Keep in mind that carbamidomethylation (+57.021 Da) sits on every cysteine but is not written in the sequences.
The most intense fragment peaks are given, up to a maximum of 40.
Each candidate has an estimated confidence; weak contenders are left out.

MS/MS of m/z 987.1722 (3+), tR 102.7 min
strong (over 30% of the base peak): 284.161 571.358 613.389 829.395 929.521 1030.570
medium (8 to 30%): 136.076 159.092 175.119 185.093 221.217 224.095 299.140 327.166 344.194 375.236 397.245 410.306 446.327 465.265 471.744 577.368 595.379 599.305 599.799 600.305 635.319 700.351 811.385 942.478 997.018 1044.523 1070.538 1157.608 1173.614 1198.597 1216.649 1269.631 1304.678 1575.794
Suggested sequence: (ac)-SGVISDTELQQALSNGTWTPFNPVTVR
How sure: fairly high
Calculated monoisotopic mass: 2958.4723 Da | Mass error: +7.6 ppm | Explained intensity: 34% | Bond coverage: 7 of 26 | From protein: Programmed cell death protein 6 (PDCD6, O75340) | Position in protein: 40-66 | Organism: Homo sapiens | Observed mass: 2958.495 Da
Annotation: y1 = 175.119 | y3 = 375.236 | y5 = 571.358 | y8 = 929.521 | y8²⁺ = 465.265 | y9 = 1030.570 | y10 = 1216.649 | y14 = 1575.794 | PVTV internal = 397.245 | imm W = 159.092

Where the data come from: Source species: Homo sapiens. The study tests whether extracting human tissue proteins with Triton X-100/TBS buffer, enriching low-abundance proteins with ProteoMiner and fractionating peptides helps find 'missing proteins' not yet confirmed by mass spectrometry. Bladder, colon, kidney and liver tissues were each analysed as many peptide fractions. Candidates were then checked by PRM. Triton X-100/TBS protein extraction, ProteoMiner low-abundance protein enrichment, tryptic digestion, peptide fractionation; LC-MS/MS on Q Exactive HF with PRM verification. Experimental condition: material: bladder tissue; method: LC-MS/MS, Q Exactive HF. The sample was digested using trypsin. Fragment ions were generated by HCD.